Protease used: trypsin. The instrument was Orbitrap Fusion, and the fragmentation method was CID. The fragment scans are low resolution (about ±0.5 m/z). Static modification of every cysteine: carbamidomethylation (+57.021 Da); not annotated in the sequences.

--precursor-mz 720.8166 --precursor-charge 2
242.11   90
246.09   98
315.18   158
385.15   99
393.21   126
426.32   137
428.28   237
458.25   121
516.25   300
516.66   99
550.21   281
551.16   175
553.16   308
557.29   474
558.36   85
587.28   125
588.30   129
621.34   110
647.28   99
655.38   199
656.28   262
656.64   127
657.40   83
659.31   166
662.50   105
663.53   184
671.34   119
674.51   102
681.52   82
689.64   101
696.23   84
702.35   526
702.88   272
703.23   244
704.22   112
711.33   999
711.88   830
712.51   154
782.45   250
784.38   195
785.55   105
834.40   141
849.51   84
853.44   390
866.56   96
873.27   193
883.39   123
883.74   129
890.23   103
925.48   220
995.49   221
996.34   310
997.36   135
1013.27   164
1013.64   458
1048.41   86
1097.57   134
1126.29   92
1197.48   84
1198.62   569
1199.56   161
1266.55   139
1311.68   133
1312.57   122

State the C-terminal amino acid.
Arginine, R.

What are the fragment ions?
y2 = 246.09, y3 = 393.21, y4 = 553.16, y5 = 681.52, y6 = 782.45, y7 = 853.44, y8 = 1013.64, b3 = 315.18, b4 = 428.28, b5 = 588.30, b6 = 659.31, b9 = 1048.41, b11 = 1266.55, y8-H2O = 995.49, precursor-H2O++ = 711.33

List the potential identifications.
GEQLCATQCFAR (firm, 99%)

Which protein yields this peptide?
VDE lipocalin domain-containing protein (AB1Y20_002003, A0AB34J7T9), residues 125 to 136.

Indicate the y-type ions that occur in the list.
y2, y3, y4, y5, y6, y7 and y8.

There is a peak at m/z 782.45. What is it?
Peak m/z 782.45 -> y6: the last 6 residues (TQCFAR), charge 1+.